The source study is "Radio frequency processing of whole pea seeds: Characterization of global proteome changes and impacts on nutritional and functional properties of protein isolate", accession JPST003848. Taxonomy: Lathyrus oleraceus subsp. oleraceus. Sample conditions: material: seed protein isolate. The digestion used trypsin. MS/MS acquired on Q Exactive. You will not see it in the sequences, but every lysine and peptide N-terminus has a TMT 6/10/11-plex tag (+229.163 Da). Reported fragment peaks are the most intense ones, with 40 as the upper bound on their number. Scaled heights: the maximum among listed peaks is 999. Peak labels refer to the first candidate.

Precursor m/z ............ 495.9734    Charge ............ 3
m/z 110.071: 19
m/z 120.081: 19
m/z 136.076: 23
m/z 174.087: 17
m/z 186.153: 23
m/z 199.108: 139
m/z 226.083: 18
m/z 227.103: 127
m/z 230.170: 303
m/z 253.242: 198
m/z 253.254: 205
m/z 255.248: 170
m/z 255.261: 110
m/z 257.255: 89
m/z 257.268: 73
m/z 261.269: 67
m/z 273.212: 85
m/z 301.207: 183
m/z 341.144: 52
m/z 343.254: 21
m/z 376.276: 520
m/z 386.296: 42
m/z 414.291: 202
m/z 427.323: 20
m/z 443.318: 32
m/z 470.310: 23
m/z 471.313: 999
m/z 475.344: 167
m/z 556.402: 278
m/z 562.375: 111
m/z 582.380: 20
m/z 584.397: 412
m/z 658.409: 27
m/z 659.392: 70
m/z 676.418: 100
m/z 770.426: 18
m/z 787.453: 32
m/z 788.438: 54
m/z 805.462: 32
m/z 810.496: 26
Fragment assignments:
376.276 → y1+ +K
475.344 → y2+ +V
562.375 → y3+ +S
676.418 → y4+ +N
805.462 → y5+ +E
301.207 → b1+ +A
414.291 → b2+ +L
471.313 → b3+ +G
584.397 → b4+ +I
810.496 → b6+ +PE
658.409 → y4-H2O+
659.392 → y4-NH3+
787.453 → y5-H2O+
788.438 → y5-NH3+
273.212 → a1+
386.296 → a2+
443.318 → a3+
556.402 → a4+
199.108 → int PE-CO
227.103 → int PE
341.144 → int PEN
230.170 → intact tag
Peptide matches: {"ALGIPENSVK": 0.99}
Mods: only the fixed ones | Precursor mass error: +1.0 ppm | Bond coverage: 9 of 9 | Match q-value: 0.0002 | From protein: CBM20 domain-containing protein (KIW84_066600, A0A9D4WIK2) | Organism: Pisum sativum | Precursor neutral mass: 1484.898 Da